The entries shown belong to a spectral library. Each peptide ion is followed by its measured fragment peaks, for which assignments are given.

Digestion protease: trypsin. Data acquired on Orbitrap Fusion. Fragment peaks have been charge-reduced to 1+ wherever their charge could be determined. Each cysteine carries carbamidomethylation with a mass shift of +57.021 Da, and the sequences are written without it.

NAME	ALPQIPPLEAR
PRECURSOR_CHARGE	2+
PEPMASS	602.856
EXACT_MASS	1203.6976
# mass/charge,rel_int,assignment
682.389,100,y6
226.119,87,
136.076,70,
159.092,36,
339.203,34,internal LPQ
120.081,26,
207.113,19,
129.102,19,
795.474,19,y7
110.072,18,
147.113,17,
131.082,16,
193.097,16,
159.077,13,
130.066,13,
171.149,13,
157.133,13,a2
1193.530,11,
183.150,10,
130.086,10,
175.119,9,y1
198.088,8,
242.149,8,
198.124,8,
141.066,7,
171.113,7,
1020.579,7,y9
159.113,7,
850.432,6,
235.109,6,
132.081,6,
239.113,6,
210.025,6,
432.260,6,
185.128,6,b2
585.331,6,y5
258.159,6,
101.071,6,imm. Q
569.320,5,
115.087,5,
341.219,5,
221.092,5,
113.071,5,
703.370,5,
178.054,4,
211.144,4,
246.181,4,
246.156,4,y2
665.366,4,y6-17
170.060,4,
187.107,4,
104.053,4,
199.143,3,
502.284,3,y9-17(2+)
197.128,3,
923.535,3,y8
105.066,3,
290.115,3,
202.082,3,
311.209,3,
244.168,3,
324.145,3,
510.795,3,y9(2+)
1092.502,3,
155.154,2,
669.813,2,
217.082,2,
590.285,2,
241.133,2,
153.066,2,
291.169,2,
433.167,2,
308.125,2,
187.144,2,
453.211,2,
176.021,2,
119.048,2,
216.098,2,
192.468,2,
240.349,2,
240.133,2,
//
Match probability: 0.99

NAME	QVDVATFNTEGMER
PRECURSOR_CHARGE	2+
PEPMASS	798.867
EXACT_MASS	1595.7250
# mass/charge,rel_int,assignment
1155.506,100,y10
114.128,98,
200.139,82,a2
1084.473,74,y9
1369.605,65,y12
183.113,47,
325.150,46,b3-18
1381.790,45,
983.421,45,y8
940.559,40,
147.076,39,
1578.722,34,
1197.705,34,
175.119,32,y1
836.352,32,y7
397.209,32,
228.135,31,b2
807.401,31,
258.108,31,
326.133,30,b3-17
182.129,29,
579.286,28,
129.102,28,
907.471,28,
343.160,26,b3
492.227,25,y4
425.204,24,b4-17
214.119,23,
1196.694,21,
1366.718,21,
692.376,20,
1254.575,19,y11
315.167,19,a3
130.050,18,
185.092,18,
226.156,18,
906.470,17,
101.071,17,a1
187.107,17,internal VD-28
211.108,16,b2-17
906.463,14,
272.172,14,
210.124,14,b2-18
169.134,13,
1137.493,13,y10-18
722.319,13,y6
424.221,13,b4-18
210.026,12,
157.097,12,
558.327,12,
412.144,11,
1020.546,11,
187.144,11,
301.115,11,
157.134,11,
697.394,11,
173.093,10,internal AT
438.268,10,
396.225,10,
529.345,9,
178.053,9,
155.118,8,
169.097,8,
241.083,8,
110.072,8,
240.134,8,
495.258,8,b5-18
120.081,8,imm. F
442.227,8,b4
172.072,8,
496.246,8,b5-17
227.103,7,
197.092,7,
276.118,7,
240.098,7,
843.496,7,
621.260,6,y5
183.149,6,
220.395,6,
243.134,6,
1067.453,6,y9-17
1019.558,6,
185.129,6,
987.542,5,
129.066,5,
244.093,5,
216.100,5,
1011.581,5,
215.102,5,internal VD
147.113,5,
102.055,5,imm. E
974.542,5,
466.249,5,
430.165,5,
232.141,5,
683.865,4,
203.123,4,
908.463,4,
215.140,4,
197.128,4,
//
Match probability: 0.99

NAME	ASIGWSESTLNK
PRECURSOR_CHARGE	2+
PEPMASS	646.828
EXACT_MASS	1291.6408
# mass/charge,rel_int,assignment
1021.495,100,y9
778.395,87,y7
328.971,79,
220.927,57,
295.918,48,
159.092,43,imm. W
129.102,43,y1-18
263.946,34,
964.477,30,y8
254.149,27,b3-18
261.156,26,y2
147.113,24,y1
173.129,23,internal SI-28
562.323,21,y5
265.960,21,
159.076,20,b2
131.082,16,a2
136.076,16,
262.937,16,
210.025,14,
205.957,13,
178.053,13,
329.181,13,b4
120.081,13,
374.242,13,y3
244.107,11,internal GW
130.086,11,y1-17
475.287,11,y4
691.358,11,y6
175.119,10,
171.113,10,internal IG
201.123,9,internal SI
130.065,9,
215.103,8,
171.149,8,
487.267,8,a5
258.144,7,internal SIG
187.947,6,
286.140,6,
187.107,6,
392.914,6,
159.113,6,
221.410,6,
631.349,5,
515.253,5,b5
102.055,5,imm. E
226.119,5,
158.092,5,
241.998,5,
244.132,5,y2-17
486.293,5,
244.165,4,a3
143.118,4,internal IG-28
133.061,4,
132.080,4,
216.114,4,internal GW-28
387.154,4,
513.817,3,
391.908,3,
743.343,3,
198.087,3,
669.292,3,
384.165,3,
217.082,3,internal SE
240.132,3,internal SIG-18
211.144,3,
413.216,3,
187.087,3,
226.156,3,
524.004,3,
195.013,3,
664.026,3,
183.147,3,
340.201,3,
148.973,3,
221.131,3,
221.387,2,
//
Match probability: 0.99

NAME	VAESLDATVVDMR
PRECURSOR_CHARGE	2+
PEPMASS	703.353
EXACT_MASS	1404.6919
# mass/charge,rel_int,assignment
260.196,100,
306.160,96,y2
187.144,92,
171.113,91,b2
906.433,80,y8
426.152,69,
147.113,68,
120.081,65,
143.118,58,a2
791.408,56,y7
129.103,53,
476.271,49,
210.025,47,
444.159,47,
175.119,45,y1
102.055,42,imm. E
178.053,41,
136.076,40,
173.129,32,
720.369,31,y6
199.070,29,
215.139,28,
1106.555,26,y10
217.083,25,
201.086,25,
201.123,24,
288.120,24,internal AES
590.311,23,
1191.576,23,
110.071,22,
130.086,22,
300.155,22,b3
477.223,21,
790.416,21,
159.091,21,
101.071,19,
990.496,19,
664.363,19,
202.082,15,
1104.515,14,
369.178,10,b4-18
685.337,10,
1019.521,9,y9
520.252,9,y4
246.178,9,
619.323,9,y5
427.178,9,
303.177,8,
500.280,8,
920.452,8,
167.117,8,
738.698,8,
197.129,8,
131.928,8,
186.087,7,
160.041,7,
270.111,7,
126.054,7,
139.087,7,
118.263,7,
//
Match probability: 0.99